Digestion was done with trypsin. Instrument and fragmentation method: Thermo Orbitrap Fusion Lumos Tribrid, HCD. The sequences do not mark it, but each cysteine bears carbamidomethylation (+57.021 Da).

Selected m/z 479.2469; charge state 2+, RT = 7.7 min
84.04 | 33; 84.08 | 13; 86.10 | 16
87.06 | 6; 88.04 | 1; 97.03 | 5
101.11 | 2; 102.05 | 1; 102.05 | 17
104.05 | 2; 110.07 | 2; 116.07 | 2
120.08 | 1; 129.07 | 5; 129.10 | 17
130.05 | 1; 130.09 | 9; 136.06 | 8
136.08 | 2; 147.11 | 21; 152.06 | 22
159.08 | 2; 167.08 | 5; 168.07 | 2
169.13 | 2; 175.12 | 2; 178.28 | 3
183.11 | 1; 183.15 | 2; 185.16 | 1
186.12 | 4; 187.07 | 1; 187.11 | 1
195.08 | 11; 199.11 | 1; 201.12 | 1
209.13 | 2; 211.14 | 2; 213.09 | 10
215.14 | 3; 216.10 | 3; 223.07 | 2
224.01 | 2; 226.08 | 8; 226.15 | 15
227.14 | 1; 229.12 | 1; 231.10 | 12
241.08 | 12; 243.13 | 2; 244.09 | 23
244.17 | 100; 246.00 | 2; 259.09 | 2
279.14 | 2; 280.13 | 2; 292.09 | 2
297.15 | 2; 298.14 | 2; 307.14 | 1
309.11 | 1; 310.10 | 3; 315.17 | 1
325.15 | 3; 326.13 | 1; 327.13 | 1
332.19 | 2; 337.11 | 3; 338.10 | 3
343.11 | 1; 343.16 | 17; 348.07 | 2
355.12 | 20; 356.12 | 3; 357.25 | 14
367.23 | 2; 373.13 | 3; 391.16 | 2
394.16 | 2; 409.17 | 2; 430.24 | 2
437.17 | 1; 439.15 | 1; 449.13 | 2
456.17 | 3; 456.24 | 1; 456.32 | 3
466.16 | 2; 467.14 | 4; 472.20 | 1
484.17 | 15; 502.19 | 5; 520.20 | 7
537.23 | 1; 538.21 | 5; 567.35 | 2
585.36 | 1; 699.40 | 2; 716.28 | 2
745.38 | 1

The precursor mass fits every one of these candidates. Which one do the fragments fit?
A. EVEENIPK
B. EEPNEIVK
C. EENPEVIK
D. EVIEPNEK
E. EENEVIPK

Option: E; peptide: EENEVIPK. Matches among the b and y ions: 4 for A, 3 for B, 5 for C, 2 for D and 8 for E.

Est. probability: 0.99
Matched peaks: 84.04 = immonium E-H2O, 84.08 = immonium K-NH3, 86.10 = immonium L/I, 87.06 = immonium N, 101.11 = immonium K, 102.05 = a1, 129.10 = y1-H2O, 130.09 = y1-NH3, 147.11 = y1, 183.15 = internal IP-CO, 201.12 = internal EV-CO, 211.14 = internal IP, 216.10 = internal EN-CO, 226.08 = internal EN-H2O, 226.15 = y2-H2O, 227.14 = y2-NH3, 229.12 = internal EV, 231.10 = a2, 241.08 = b2-H2O, 244.09 = internal EN, 244.17 = y2, 259.09 = b2, 325.15 = internal NEV-H2O, 343.16 = internal NEV, 355.12 = b3-H2O, 357.25 = y3, 373.13 = b3, 456.24 = internal NEVI, 456.32 = y4, 472.20 = internal ENEV, 484.17 = b4-H2O, 567.35 = y5-H2O, 585.36 = y5, 699.40 = y6